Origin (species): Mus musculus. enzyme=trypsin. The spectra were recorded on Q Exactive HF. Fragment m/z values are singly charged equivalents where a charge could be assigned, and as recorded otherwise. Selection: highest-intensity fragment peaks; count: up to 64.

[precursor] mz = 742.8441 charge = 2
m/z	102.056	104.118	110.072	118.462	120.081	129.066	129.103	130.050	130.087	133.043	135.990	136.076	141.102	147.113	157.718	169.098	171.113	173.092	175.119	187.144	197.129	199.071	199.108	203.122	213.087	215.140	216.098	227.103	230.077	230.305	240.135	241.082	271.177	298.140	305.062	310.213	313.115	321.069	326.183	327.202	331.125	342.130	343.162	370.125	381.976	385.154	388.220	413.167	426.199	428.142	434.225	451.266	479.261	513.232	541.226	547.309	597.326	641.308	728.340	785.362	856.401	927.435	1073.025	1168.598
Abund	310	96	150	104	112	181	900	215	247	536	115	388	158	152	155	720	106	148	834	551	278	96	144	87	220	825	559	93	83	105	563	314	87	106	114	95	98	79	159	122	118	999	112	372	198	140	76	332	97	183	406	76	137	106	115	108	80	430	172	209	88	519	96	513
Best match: TNDGGLAAGSPAM[+15.9949]HVA - strong; or TNDGGLAAGSP[+15.9949]AMHVA - very weak
PTMs: oxidation on M13 | Mass error: +0.7 ppm | Intensity explained: 19% | Cleavages seen: 8 of 15 | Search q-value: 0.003 | From protein: A-kinase anchor protein 8 (Akap8, Q9DBR0) | Protein positions: 63-78
What each peak is for the first candidate:
110.072,immonium H
171.113,y(2)-H2O
199.071,b(2)-NH3
216.098,b(2)
313.115,b(3)-H2O
326.183,y(3)
331.125,b(3)
428.142,b(5)-NH3
541.226,b(6)-NH3
641.308,y(6)
728.340,y(7)
785.362,y(8)
856.401,y(9)
927.435,y(10)